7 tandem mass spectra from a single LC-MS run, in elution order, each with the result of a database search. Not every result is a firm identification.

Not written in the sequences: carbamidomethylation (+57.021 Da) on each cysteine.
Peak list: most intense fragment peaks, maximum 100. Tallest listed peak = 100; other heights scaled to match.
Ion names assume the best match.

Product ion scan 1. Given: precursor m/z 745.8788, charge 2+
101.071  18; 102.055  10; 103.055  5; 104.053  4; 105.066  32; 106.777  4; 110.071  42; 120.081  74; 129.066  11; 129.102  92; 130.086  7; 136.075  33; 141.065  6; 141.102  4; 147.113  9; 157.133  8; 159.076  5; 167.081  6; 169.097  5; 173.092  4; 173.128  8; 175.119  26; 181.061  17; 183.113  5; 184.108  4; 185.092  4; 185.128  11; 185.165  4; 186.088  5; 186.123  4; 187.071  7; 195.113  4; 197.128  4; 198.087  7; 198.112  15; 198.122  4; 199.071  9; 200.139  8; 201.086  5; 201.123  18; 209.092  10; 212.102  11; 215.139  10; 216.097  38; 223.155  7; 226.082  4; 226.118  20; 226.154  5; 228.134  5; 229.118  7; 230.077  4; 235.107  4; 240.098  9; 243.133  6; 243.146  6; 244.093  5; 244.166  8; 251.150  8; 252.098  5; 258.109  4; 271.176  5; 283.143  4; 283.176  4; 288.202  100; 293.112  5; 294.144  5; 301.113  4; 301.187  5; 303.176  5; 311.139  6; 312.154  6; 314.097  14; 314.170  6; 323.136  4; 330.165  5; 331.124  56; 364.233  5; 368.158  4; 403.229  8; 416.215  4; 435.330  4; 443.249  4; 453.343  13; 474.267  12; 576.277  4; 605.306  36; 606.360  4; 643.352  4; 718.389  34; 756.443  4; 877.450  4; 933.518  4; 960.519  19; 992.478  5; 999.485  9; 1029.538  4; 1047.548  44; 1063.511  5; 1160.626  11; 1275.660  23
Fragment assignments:
ion	m/z
immonium Q	101.071
immonium M	104.053
y1	175.119
b2-H2O	198.087
b2-NH3	199.071
b2	216.097
y2-NH3	271.176
y2	288.202
b3-NH3	314.097
b3	331.124
y3	403.229
internal LSK[Glutaryl]	443.249
y4	474.267
y5	605.306
y6	718.389
y7	960.519
b8-H2O	999.485
y8-H2O	1029.538
y8	1047.548
y9	1160.626
y10	1275.660
Best candidate: SQDLSK[Glutaryl]IMADIR
How sure: 90%
From protein: Keratin, type I cytoskeletal 18 (Krt18, P05784)

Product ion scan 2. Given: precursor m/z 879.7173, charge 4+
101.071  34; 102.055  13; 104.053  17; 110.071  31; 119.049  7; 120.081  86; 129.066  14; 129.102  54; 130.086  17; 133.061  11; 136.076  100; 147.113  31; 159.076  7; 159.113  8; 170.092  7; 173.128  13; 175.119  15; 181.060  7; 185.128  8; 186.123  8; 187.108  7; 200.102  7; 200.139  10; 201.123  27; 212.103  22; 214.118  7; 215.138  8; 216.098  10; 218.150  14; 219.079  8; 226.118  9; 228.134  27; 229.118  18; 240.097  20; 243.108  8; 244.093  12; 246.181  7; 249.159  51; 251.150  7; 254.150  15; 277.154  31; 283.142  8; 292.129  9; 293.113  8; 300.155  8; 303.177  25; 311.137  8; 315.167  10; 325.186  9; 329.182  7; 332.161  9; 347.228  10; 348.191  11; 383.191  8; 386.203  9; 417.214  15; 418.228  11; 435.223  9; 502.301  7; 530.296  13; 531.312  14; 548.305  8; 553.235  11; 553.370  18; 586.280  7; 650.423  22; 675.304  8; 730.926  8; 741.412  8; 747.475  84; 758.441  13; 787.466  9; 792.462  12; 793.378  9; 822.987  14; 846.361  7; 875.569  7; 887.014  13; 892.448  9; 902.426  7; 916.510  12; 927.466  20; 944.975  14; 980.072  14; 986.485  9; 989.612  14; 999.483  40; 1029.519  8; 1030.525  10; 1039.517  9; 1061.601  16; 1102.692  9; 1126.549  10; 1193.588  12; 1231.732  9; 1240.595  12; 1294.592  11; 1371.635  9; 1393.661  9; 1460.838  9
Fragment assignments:
ion	m/z
immonium Q	101.071
immonium E	102.055
immonium M	104.053
y1-H2O	129.102
y1-NH3	130.086
immonium Y	136.076
y1	147.113
y2	246.181
a2	249.159
b2	277.154
internal SLN	315.167
internal SIM	332.161
b3	348.191
internal SVQA	386.203
b4-H2O	417.214
b4	435.223
internal PPPPL	502.301
b5-H2O	530.296
b5	548.305
y5	553.370
y6	650.423
y13^2	730.926
y7	747.475
y14^2	787.466
y15^2	822.987
y8	875.569
y16^2	887.014
y18^2	980.072
y9	989.612
y19^2	1061.601
y10	1102.692
y11	1231.732
b12	1294.592
b13	1393.661
y13	1460.838
Best candidate: YIASIMEN[Deamidated]GSLNVYSVQALTQEINKPPPPLVK at M+1
How sure: 75%
Runners-up: YIASIMENGSLN[Deamidated]VYSVQALTQEINKPPPPLVK at M+1 (15%)
From protein: TBC1 domain family member 31 (Tbc1d31, Q6NXY1)

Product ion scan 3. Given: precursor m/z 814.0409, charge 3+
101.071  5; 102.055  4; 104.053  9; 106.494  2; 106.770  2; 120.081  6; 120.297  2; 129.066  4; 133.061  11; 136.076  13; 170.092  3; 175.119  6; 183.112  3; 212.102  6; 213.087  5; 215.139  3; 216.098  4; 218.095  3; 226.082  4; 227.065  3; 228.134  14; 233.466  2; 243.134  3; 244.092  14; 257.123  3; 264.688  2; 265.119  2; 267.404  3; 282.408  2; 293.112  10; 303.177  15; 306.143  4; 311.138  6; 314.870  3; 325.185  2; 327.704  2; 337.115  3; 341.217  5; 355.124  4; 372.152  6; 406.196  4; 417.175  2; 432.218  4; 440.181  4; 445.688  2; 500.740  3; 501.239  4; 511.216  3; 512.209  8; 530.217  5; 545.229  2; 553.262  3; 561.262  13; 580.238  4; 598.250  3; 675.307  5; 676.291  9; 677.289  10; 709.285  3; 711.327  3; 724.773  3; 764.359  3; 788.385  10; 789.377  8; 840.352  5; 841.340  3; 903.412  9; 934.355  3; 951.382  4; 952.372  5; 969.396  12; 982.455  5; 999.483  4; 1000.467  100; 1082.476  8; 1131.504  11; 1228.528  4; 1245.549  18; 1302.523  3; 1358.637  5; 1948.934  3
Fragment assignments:
ion	m/z
immonium Q	101.071
immonium E	102.055
immonium M	104.053
immonium F	120.081
immonium Y	136.076
y1	175.119
internal PN[Deamidated]	213.087
internal EI-CO	215.139
a2	216.098
b2-H2O	226.082
b2-NH3	227.065
internal LN	228.134
internal EI	243.134
b2	244.092
internal QQ	257.123
internal YE-CO	265.119
internal YE	293.112
y2	303.177
internal SAF	306.143
internal FY	311.138
internal ILN	341.217
b3-NH3	355.124
b3	372.152
internal YEI	406.196
y3	432.218
internal FYE	440.181
y8^2	500.740
internal AFYE	511.216
b5-H2O	512.209
b5	530.217
internal FYEI	553.262
y4	561.262
y5	675.307
b6	677.289
y6	788.385
b7	840.352
y7	903.412
b8-H2O	951.382
b8-NH3	952.372
b8	969.396
y8-H2O	982.455
y8	1000.467
b9	1082.476
y9	1131.504
y10-NH3	1228.528
y10	1245.549
y11	1358.637
Best candidate: DQQSAFYEILNMPN[Deamidated]LNEEQR
How sure: 65%
Runners-up: DQQSAFYEILNMPNLN[Deamidated]EEQR (30%)
These differ only in where the modification sits.
From protein: Immunoglobulin G-binding protein A (spa, P38507)

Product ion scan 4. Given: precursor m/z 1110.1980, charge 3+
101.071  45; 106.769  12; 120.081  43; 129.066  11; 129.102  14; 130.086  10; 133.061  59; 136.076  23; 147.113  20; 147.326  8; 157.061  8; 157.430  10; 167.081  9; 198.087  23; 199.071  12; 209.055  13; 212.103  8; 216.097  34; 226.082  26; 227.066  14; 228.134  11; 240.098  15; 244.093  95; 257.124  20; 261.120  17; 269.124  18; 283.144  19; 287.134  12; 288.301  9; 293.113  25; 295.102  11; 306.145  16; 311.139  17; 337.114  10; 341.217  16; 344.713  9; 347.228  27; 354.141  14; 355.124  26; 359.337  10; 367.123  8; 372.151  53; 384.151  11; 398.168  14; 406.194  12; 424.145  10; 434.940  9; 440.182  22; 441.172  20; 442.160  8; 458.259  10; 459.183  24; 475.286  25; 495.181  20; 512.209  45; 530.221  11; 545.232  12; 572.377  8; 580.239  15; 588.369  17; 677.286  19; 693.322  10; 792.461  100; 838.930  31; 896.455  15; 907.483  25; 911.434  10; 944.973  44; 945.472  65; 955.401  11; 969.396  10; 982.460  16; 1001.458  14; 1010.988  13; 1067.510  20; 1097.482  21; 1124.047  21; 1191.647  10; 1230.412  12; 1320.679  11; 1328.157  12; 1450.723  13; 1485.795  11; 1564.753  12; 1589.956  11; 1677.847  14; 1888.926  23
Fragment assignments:
ion	m/z
immonium Q	101.071
immonium F	120.081
y1-H2O	129.102
y1-NH3	130.086
immonium Y	136.076
y1	147.113
internal PN	212.103
a2	216.097
b2-H2O	226.082
b2-NH3	227.066
internal LN	228.134
b2	244.093
internal QQ	257.124
internal QSA-H2O	269.124
internal FY-CO	283.144
internal QSA	287.134
internal YE	293.113
internal SAF	306.145
internal FY	311.139
internal ILN	341.217
y3	347.228
b3-H2O	354.141
b3-NH3	355.124
b3	372.151
internal YEI	406.194
internal FYE	440.182
b4-H2O	441.172
b4-NH3	442.160
y4-NH3	458.259
b4	459.183
y4	475.286
b5-H2O	512.209
b5	530.221
y5	588.369
b6	677.286
y7	792.461
y14^2	838.930
y8	907.483
b8	969.396
y10	1191.647
y11	1320.679
Best candidate: DQQSAFYEILNMPNLNEEQRN[Deamidated]GFIQSLK at M+1
How sure: 90%
From protein: Immunoglobulin G-binding protein A (spa, P38507)

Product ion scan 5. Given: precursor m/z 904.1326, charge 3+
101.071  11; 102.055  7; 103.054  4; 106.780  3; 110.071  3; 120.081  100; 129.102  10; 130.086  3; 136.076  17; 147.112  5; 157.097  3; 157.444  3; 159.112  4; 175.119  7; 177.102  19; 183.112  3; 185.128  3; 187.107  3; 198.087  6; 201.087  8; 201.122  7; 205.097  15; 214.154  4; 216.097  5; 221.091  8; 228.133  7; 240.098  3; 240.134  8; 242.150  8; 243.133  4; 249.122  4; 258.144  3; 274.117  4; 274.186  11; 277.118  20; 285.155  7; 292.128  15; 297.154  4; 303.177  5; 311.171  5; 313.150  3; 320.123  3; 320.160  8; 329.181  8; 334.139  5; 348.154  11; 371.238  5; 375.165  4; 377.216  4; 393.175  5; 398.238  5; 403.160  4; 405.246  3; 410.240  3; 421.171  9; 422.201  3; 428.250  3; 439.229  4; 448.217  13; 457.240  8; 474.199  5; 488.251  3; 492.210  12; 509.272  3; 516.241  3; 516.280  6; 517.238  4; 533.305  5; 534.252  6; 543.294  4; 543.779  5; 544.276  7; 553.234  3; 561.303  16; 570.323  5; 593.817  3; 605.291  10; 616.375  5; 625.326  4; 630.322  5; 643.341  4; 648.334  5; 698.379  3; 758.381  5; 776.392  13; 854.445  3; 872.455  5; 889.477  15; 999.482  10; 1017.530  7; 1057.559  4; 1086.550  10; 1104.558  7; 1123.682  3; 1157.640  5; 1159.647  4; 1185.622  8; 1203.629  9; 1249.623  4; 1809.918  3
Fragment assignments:
ion	m/z
immonium Q	101.071
immonium E	102.055
immonium F	120.081
immonium Y	136.076
b2	221.091
internal ISG-H2O	240.134
internal ISG	258.144
internal SGF-H2O	274.117
internal GVQ	285.155
internal SGF	292.128
internal QLS-H2O	311.171
b3	320.160
internal QLS	329.181
internal GFE	334.139
internal FEA	348.154
internal GVQL	398.238
internal SGFE	421.171
internal VQLS	428.250
b4	448.217
internal QLSQ	457.240
a5	533.305
b5-H2O	543.294
b5-NH3	544.276
b5	561.303
b6-H2O	630.322
b6	648.334
b7-H2O	758.381
b7	776.392
b8-NH3	872.455
b8	889.477
b9	1017.530
b10-H2O	1086.550
b10	1104.558
b11-H2O	1185.622
b11	1203.629
Best candidate: YGVQLSQIQSVISGFEAQLSDVRAD
How sure: 90%
From protein: Keratin, type I cytoskeletal 19 (Krt19, P19001)

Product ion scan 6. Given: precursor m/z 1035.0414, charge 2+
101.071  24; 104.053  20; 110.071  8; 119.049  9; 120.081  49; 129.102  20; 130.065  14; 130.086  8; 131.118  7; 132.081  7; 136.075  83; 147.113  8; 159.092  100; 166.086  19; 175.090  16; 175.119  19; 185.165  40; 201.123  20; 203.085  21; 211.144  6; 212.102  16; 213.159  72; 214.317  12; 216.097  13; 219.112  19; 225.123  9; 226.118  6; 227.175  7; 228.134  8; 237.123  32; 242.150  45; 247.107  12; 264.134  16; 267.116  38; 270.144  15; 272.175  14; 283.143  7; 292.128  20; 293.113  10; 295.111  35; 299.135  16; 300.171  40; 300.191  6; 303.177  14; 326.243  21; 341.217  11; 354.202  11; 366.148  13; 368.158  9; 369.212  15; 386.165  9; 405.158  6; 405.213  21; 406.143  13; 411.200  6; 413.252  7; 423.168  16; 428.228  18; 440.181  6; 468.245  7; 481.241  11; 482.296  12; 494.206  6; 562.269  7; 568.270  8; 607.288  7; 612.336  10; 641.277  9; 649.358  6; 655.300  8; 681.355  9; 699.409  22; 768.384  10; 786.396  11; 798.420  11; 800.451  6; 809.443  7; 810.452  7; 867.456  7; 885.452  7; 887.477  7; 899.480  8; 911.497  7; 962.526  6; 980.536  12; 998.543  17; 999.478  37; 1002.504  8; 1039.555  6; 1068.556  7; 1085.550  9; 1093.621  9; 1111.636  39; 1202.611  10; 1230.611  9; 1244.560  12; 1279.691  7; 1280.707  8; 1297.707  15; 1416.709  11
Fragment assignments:
ion	m/z
immonium Q	101.071
immonium M	104.053
immonium F	120.081
immonium Y	136.075
immonium W	159.092
y1	166.086
a2	185.165
b2	213.159
y2-H2O	219.112
y2	237.123
internal SPN	299.135
internal VLS	300.191
b3	326.243
internal YMA	366.148
y3	368.158
internal SSPN	386.165
internal LQY	405.213
internal ILW	413.252
internal QYM	423.168
internal WLQ	428.228
b5-H2O	482.296
internal QYMA	494.206
internal PNSSIL	612.336
b9-H2O	867.456
b9	885.452
b10-H2O	980.536
b10	998.543
b11-H2O	1093.621
b11	1111.636
b12-H2O	1279.691
b12-NH3	1280.707
b12	1297.707
Best candidate: LVLSSPNSSILWLQYMAF
How sure: 99%
From protein: Protein RRP5 homolog (Pdcd11, Q6NS46)

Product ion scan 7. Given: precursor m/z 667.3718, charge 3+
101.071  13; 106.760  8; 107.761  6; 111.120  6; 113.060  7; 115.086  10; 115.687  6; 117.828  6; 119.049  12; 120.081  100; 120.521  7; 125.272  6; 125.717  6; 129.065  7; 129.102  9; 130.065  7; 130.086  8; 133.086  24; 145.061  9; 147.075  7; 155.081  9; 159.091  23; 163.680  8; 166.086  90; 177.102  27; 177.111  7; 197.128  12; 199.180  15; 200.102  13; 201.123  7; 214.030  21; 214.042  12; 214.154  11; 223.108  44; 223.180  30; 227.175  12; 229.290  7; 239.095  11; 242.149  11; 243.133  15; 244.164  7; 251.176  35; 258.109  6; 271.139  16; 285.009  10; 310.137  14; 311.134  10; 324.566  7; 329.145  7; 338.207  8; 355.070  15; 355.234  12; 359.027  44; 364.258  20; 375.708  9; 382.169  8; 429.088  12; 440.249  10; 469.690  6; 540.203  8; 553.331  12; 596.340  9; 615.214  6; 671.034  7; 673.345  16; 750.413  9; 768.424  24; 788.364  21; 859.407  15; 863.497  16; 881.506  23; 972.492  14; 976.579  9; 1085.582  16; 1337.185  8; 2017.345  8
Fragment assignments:
ion	m/z
a1	101.071
immonium F	120.081
y1	166.086
a2	214.154
y2	223.108
b2	242.149
internal AQA	271.139
y3	310.137
internal EAQ-H2O	311.134
internal EAQ	329.145
b3-NH3	338.207
b3	355.234
internal PGTAL	440.249
internal PGTALI	553.331
b6	596.340
b8-H2O	750.413
b8	768.424
b9-H2O	863.497
b9	881.506
b10-H2O	976.579
Best candidate: QLLSPGTALILLEAQAASGF
How sure: 90%
From protein: Plectin (Plec, Q9QXS1)

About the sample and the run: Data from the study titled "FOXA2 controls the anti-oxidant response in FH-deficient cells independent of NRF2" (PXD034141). In terms of species, the sample is from Mus musculus. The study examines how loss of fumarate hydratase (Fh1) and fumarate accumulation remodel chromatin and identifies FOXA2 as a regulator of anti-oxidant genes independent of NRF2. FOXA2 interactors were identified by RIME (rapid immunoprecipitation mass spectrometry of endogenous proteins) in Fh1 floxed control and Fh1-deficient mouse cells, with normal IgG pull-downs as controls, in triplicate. Sample conditions: strain: Fh1-/- clone 1 cell line; material: cells; genotype: Fh1 knockout; time: 48 hours culture; extract: RIME immunoprecipitation, on-bead tryptic digest. Enzyme: trypsin. Instrument: Q Exactive HF, HCD.